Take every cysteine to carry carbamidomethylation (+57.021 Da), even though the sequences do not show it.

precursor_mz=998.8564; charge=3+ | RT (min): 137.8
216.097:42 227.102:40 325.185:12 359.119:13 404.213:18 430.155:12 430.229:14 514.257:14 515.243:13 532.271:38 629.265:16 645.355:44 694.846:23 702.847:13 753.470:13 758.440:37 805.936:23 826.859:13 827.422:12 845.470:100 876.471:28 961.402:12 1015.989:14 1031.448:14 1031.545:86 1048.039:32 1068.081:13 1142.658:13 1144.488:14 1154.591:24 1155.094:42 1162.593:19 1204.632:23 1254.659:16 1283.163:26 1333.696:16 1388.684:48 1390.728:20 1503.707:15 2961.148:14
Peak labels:
216.097 → b2
430.229 → b4
758.440 → y6
876.471 → y15++
1048.039 → y18++
1154.591 → y20++
1155.094 → y20++ iso1
1254.659 → y22++
1283.163 → y23++
1333.696 → y24++
Peptide: SQLTGTVNVEVDAAPQQDLNRVLEEIR
Chance of being right: 0.90
Mods: none | Chemical formula: C126H212N38O46 | Theoretical neutral mass: 2993.5418 Da | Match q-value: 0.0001

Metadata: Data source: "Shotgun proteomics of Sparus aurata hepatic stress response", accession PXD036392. Material from Sparus aurata was analysed. Experimental condition: material: liver; trial: overcrowding; time: 54 days. Proteins were cut into peptides with trypsin. Instrument of acquisition: Q Exactive.